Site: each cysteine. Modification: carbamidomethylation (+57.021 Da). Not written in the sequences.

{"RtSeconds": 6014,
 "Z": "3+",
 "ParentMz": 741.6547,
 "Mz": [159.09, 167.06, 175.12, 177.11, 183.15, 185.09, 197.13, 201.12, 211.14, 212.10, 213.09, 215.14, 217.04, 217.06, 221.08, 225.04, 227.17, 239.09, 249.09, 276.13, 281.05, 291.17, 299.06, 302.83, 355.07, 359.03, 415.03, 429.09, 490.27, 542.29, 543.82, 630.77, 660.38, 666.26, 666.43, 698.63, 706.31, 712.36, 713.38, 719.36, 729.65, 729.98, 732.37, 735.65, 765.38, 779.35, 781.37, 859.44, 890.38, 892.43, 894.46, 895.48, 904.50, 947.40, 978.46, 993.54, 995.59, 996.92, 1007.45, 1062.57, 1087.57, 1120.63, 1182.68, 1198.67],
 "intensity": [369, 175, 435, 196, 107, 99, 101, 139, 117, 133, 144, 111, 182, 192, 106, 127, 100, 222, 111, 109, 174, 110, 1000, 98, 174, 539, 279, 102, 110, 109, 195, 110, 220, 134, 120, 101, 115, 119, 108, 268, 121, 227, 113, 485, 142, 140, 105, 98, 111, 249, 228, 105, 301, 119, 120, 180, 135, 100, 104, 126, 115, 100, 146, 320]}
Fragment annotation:
precursor-H2O+++	735.65
y1	175.12
immonium W	159.09
y7	892.43
b2-H2O	213.09
y6	779.35
y15++	947.40
y14++	890.38
y4	490.27
y17+++	698.63
y16++	996.92
Ranked matches:
1. ETVNGSWYIQDLCEMLAR + a calcium ion in place of two protons (+37.947 Da) (site open) (0.40)
2. something unlisted (0.60)
Observed mass: 2221.942 Da

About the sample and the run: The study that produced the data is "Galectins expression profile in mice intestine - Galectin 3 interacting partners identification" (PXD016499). In terms of species, the sample is from Mus musculus. The digesting enzyme was trypsin. Fragmentation used: HCD.